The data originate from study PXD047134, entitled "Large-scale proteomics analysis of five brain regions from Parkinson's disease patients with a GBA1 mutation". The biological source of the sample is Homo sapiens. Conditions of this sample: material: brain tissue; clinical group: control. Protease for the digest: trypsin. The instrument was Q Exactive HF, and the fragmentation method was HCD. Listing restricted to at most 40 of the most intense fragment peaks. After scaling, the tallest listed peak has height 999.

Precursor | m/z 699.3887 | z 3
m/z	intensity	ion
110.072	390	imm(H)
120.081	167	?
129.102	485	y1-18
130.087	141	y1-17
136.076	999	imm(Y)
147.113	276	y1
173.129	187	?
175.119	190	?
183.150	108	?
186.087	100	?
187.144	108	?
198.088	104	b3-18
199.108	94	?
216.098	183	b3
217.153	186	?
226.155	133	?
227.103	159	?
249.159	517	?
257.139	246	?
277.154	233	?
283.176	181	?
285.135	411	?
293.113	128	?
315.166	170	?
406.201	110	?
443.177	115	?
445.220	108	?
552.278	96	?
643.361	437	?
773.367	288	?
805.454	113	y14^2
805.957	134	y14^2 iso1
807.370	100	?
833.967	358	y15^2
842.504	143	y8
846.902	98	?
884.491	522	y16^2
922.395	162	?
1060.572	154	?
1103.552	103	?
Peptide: AGSITGPLYTHRPPITISSK
ID confidence: 0.90
Next best: none close
Modifications: none
Elemental formula: C94H154N26O28
Error: +0.8 ppm
Backbone bonds with an ion: 6 of 19
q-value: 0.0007
Protein: Neurofilament medium polypeptide (NEFM, P07197)
Measured neutral mass: 2095.144 Da
Order not fixed by the main ion series: A1-S3, P7-R12, P13-S19